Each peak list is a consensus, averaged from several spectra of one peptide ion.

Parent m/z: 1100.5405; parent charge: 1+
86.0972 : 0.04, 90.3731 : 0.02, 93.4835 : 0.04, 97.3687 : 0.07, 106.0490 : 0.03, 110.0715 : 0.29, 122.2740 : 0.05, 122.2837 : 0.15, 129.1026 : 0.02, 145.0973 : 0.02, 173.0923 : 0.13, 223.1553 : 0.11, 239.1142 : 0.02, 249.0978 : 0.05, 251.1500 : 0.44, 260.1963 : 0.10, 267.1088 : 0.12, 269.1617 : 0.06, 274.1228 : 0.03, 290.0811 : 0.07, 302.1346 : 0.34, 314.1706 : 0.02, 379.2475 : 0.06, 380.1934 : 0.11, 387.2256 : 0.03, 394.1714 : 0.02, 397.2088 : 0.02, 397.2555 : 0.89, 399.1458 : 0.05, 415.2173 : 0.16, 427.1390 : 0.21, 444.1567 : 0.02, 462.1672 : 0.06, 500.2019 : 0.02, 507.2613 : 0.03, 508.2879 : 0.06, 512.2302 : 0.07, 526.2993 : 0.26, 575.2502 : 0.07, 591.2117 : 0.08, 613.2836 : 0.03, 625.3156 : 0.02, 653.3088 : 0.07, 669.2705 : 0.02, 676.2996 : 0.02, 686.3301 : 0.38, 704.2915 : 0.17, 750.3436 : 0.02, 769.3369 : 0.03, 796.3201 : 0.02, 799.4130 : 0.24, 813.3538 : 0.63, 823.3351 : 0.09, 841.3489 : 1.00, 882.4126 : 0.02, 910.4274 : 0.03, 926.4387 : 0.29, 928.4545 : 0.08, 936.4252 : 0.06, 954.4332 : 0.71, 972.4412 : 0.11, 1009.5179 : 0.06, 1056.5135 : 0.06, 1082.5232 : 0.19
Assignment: TAEIC[Carbamidomethyl]EHLK
Reliability: 99%
PTMs: carbamidomethylation on C5
Chemical formula: C46H77N13O16S
Calculated monoisotopic mass: 1099.5332 Da
Organism: Escherichia coli
Fragment matches:
86.0972 : 0.04 Imm-L/I, 90.3731 : 0.02 ?, 93.4835 : 0.04 ?, 97.3687 : 0.07 ?, 106.0490 : 0.03 ?, 110.0715 : 0.29 Imm-H, 122.2740 : 0.05 ?, 122.2837 : 0.15 ?, 129.1026 : 0.02 y(1)-H2O, 145.0973 : 0.02 a(2), 173.0923 : 0.13 b(2), 223.1553 : 0.11 int(HL-CO), 239.1142 : 0.02 int(EH-CO), 249.0978 : 0.05 int(EH-H2O), 251.1500 : 0.44 int(HL), 260.1963 : 0.10 y(2), 267.1088 : 0.12 int(EH), 269.1617 : 0.06 ?, 274.1228 : 0.03 int(IC[Carbamidomethyl]), 290.0811 : 0.07 int(C[Carbamidomethyl]E), 302.1346 : 0.34 b(3), 314.1706 : 0.02 int(AEI), 379.2475 : 0.06 y(3)-H2O, 380.1934 : 0.11 int(EHL), 387.2256 : 0.03 a(4), 394.1714 : 0.02 ?, 397.2088 : 0.02 b(4)-H2O, 397.2555 : 0.89 y(3), 399.1458 : 0.05 ?, 415.2173 : 0.16 b(4), 427.1390 : 0.21 int(C[Carbamidomethyl]EH), 444.1567 : 0.02 ?, 462.1672 : 0.06 ?, 500.2019 : 0.02 ?, 507.2613 : 0.03 ?, 508.2879 : 0.06 y(4)-H2O, 512.2302 : 0.07 ?, 526.2993 : 0.26 y(4), 575.2502 : 0.07 b(5), 591.2117 : 0.08 ?, 613.2836 : 0.03 ?, 625.3156 : 0.02 ?, 653.3088 : 0.07 ?, 669.2705 : 0.02 ?, 676.2996 : 0.02 a(6), 686.3301 : 0.38 y(5), 704.2915 : 0.17 b(6), 750.3436 : 0.02 ?, 769.3369 : 0.03 ?, 796.3201 : 0.02 ?, 799.4130 : 0.24 y(6), 813.3538 : 0.63 a(7), 823.3351 : 0.09 b(7)-H2O, 841.3489 : 1.00 b(7), 882.4126 : 0.02 ?, 910.4274 : 0.03 ?, 926.4387 : 0.29 a(8), 928.4545 : 0.08 y(7), 936.4252 : 0.06 b(8)-H2O, 954.4332 : 0.71 b(8), 972.4412 : 0.11 ?, 1009.5179 : 0.06 ?, 1056.5135 : 0.06 ?, 1082.5232 : 0.19 precursor-H2O

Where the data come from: The sample comes from Escherichia coli. Ion dissociation was performed by HCD.